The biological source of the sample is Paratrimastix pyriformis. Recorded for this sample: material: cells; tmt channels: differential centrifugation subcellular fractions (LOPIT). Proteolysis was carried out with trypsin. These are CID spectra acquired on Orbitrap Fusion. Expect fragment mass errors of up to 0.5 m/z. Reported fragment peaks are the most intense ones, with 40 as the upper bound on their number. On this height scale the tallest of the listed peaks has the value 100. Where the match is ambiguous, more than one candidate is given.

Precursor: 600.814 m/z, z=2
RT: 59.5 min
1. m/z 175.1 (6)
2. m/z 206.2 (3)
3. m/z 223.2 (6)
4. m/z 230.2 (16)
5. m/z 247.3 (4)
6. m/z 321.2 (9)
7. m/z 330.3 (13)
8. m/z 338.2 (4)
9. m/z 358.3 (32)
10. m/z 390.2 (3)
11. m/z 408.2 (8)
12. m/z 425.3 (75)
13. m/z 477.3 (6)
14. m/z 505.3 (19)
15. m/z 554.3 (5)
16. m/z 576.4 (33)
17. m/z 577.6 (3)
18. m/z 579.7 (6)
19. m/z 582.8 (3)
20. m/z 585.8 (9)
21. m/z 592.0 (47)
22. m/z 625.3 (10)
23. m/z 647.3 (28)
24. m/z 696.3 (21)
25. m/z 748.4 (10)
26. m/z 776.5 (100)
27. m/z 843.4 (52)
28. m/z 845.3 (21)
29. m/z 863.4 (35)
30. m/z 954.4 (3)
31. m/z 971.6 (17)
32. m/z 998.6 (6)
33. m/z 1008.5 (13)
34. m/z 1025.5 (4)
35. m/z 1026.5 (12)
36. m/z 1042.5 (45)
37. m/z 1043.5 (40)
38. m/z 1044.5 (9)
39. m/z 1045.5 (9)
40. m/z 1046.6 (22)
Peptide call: [+229.1629]-QFAAESYR
Chance of being right: 99%
Intensity explained: 70%
Bonds covered: 7 of 7
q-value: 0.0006
Source protein: Uncharacterized protein (PAPYR_78, A0ABQ8UZS9)
Protein's organism: Paratrimastix pyriformis
Observed mass: 1199.613 Da
Order taken from the database: none
Explained peaks:
1. m/z 175.1 (6) <y1+>
2. m/z 206.2 (3) <unknown>
3. m/z 223.2 (6) <unknown>
4. m/z 230.2 (16) <unknown>
5. m/z 247.3 (4) <unknown>
6. m/z 321.2 (9) <y2-NH3+>
7. m/z 330.3 (13) <a1+>
8. m/z 338.2 (4) <y2+>
9. m/z 358.3 (32) <b1+>
10. m/z 390.2 (3) <unknown>
11. m/z 408.2 (8) <y3-NH3+>
12. m/z 425.3 (75) <y3+>
13. m/z 477.3 (6) <a2+>
14. m/z 505.3 (19) <b2+>
15. m/z 554.3 (5) <y4+>
16. m/z 576.4 (33) <b3+>
17. m/z 577.6 (3) <unknown>
18. m/z 579.7 (6) <unknown>
19. m/z 582.8 (3) <unknown>
20. m/z 585.8 (9) <unknown>
21. m/z 592.0 (47) <parent-H2O++>
22. m/z 625.3 (10) <y5+>
23. m/z 647.3 (28) <b4+>
24. m/z 696.3 (21) <y6+>
25. m/z 748.4 (10) <a5+>
26. m/z 776.5 (100) <b5+>
27. m/z 843.4 (52) <y7+>
28. m/z 845.3 (21) <unknown>
29. m/z 863.4 (35) <b6+>
30. m/z 954.4 (3) <unknown>
31. m/z 971.6 (17) <unknown>
32. m/z 998.6 (6) <unknown>
33. m/z 1008.5 (13) <b7-H2O+>
34. m/z 1025.5 (4) <unknown>
35. m/z 1026.5 (12) <b7+>
36. m/z 1042.5 (45) <unknown>
37. m/z 1043.5 (40) <unknown>
38. m/z 1044.5 (9) <unknown>
39. m/z 1045.5 (9) <unknown>
40. m/z 1046.6 (22) <unknown>